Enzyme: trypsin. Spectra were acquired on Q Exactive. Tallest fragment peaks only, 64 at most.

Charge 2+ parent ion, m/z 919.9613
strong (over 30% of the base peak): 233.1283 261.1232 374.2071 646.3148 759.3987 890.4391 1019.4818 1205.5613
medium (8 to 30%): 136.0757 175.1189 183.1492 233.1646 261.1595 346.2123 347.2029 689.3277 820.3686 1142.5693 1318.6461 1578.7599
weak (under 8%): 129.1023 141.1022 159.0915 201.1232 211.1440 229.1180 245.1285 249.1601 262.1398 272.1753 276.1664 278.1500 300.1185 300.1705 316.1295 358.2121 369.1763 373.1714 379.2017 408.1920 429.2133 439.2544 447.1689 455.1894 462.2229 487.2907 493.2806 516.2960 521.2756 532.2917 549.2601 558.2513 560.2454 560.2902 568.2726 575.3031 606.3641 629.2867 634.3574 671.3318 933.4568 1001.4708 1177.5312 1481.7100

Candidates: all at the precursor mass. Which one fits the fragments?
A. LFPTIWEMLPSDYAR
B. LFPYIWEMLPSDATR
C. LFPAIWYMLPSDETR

B

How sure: 0.99
Identified fragments: 136.08 imm(Y), 159.09 imm(W), 175.12 y1, 183.15 internal LP-CO, 211.14 internal LP, 233.13 internal PY-CO, 233.16 a2, 245.13 internal FP, 261.12 internal PY, 261.16 b2, 272.18 internal IW-CO, 276.17 y2, 300.12 internal PSD, 300.17 internal IW, 316.13 internal WE, 347.20 y3, 358.21 b3, 374.21 internal PYI, 408.19 internal FPY, 429.21 internal IWE, 447.17 internal WEM, 493.28 a4, 521.28 b4, 549.26 y5, 560.29 internal PYIW, 606.36 a5, 629.29 y6-NH3, 634.36 b5, 646.31 y6, 689.33 internal PYIWE, 759.40 y7, 820.37 internal PYIWEM, 890.44 y8, 1001.47 y9-H2O, 1019.48 y9, 1205.56 y10, 1318.65 y11, 1481.71 y12, 1578.76 y13